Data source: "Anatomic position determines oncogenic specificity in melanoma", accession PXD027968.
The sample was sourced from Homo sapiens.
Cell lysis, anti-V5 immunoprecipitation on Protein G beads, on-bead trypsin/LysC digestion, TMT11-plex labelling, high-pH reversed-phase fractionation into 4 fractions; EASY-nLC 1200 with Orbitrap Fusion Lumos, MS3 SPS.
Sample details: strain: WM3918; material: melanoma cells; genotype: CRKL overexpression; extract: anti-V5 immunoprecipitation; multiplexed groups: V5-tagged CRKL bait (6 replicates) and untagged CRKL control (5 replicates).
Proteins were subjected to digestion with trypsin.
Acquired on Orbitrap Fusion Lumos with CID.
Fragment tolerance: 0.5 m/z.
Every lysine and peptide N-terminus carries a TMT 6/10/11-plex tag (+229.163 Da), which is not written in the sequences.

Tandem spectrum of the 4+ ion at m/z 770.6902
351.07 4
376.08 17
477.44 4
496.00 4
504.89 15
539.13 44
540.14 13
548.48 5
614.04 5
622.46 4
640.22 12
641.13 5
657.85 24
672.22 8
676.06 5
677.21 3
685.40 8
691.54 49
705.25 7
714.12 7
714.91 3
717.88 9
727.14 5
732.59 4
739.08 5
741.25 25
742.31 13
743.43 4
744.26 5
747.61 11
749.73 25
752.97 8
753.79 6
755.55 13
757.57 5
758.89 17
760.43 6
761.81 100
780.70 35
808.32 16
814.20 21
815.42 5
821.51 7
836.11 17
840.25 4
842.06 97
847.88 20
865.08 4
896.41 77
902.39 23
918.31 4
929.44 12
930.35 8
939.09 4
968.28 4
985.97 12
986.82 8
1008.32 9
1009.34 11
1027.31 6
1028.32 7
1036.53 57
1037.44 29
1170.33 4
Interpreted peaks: y1 +K = 376.08 | y2 +Y = 539.13 | y3 +T = 640.22 | y4 +T = 741.25 | y5 +V = 840.25 | y7 +PA = 1008.32 | y7(2+) = 504.89 | y12(2+) = 755.55 | b11(2+) = 821.51 | b12(2+) +S = 865.08 | b13(2+) +E = 929.44 | b14(2+) +L = 985.97 | b15(2+) +T = 1036.53 | y2 M+1 = 540.14 | y3 M+1 = 641.13 | y4 M+1 = 742.31
Top candidate: TVTEKPEVIDASELTPAVTTYK [99%]
Theoretical neutral mass: 3078.7309 Da | Protein match: Immunoglobulin G-binding protein G (spg, P06654) | Location: 279-300